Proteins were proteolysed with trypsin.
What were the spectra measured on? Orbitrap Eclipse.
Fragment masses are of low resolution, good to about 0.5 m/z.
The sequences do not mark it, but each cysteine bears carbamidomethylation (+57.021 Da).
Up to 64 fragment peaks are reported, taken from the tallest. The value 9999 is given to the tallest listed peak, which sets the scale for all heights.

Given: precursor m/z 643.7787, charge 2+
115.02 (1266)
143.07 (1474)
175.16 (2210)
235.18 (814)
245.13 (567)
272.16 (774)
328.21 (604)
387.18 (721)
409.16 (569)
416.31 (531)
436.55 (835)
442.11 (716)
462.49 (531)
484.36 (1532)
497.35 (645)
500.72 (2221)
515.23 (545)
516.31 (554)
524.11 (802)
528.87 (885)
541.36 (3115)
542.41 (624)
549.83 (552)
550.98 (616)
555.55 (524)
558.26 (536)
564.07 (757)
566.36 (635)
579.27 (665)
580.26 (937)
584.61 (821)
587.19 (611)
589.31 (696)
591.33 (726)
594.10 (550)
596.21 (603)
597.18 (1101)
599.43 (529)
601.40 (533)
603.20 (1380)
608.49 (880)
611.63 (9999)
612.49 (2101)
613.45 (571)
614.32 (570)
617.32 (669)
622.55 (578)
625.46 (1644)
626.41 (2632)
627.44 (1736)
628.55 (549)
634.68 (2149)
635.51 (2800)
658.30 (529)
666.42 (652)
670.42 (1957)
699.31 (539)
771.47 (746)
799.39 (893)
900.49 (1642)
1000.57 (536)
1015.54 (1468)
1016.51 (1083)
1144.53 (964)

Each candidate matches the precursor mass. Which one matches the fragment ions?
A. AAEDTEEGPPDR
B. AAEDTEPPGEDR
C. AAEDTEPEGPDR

A fits best. Matches among the b and y ions: 13 for A, 11 for B and 11 for C.

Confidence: 99%
Labelled peaks: 115.02 = a2; 143.07 = b2; 175.16 = y1; 272.16 = b3; 484.36 = y4; 541.36 = y5; 542.41 = y5 M+1; 589.31 = a6; 608.49 = y11^2; 617.32 = b6; 634.68 = prec-H2O^2; 670.42 = y6; 799.39 = y7; 900.49 = y8; 1015.54 = y9; 1016.51 = y9 M+1; 1144.53 = y10